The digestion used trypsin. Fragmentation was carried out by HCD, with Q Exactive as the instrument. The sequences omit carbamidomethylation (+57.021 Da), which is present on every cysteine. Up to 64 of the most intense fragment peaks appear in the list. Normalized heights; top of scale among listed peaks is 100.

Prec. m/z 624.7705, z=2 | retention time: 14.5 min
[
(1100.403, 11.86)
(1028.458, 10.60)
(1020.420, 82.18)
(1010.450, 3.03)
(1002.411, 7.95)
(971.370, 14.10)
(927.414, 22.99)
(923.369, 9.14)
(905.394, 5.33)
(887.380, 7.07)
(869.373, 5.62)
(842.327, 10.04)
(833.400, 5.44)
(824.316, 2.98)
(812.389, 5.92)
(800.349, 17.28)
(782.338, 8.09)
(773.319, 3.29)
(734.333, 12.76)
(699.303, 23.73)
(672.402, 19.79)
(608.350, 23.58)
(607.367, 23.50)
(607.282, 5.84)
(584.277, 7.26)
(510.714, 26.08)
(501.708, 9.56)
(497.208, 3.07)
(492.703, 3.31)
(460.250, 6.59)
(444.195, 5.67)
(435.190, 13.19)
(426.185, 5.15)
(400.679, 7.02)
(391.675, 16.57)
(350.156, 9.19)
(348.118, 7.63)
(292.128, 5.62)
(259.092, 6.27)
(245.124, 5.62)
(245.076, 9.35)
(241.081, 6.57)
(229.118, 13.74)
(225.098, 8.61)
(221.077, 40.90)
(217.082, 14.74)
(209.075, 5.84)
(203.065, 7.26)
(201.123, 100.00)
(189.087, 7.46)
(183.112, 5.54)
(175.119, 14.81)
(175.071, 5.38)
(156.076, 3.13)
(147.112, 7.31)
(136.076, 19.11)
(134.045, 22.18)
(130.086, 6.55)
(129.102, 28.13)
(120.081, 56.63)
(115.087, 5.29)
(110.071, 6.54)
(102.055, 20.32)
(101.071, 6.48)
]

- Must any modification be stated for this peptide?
  No, none.

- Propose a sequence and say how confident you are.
  DLPNRTDDTSD
How sure: 99%
Alternatives: none

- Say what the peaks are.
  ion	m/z
y1	134.05
internal-TS	189.09
a2	201.12
y2-H2O	203.07
internal-TD	217.08
y2	221.08
b2	229.12
y9-H2O(2+)	501.71
y9(2+)	510.71
internal-PNRTD	584.28
internal-PNRTDD	699.30
b7	812.39
y8	923.37
b8	927.41
y9-H2O	1002.41
b9-H2O	1010.45
y9	1020.42
b9	1028.46

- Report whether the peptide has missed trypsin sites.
  After R5; 1 in total.

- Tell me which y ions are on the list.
  y1, y2, y8 and y9.

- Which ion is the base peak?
  m/z 201.123 corresponds to a2, i.e. the first 2 residues (DL), charge 1+, minus CO.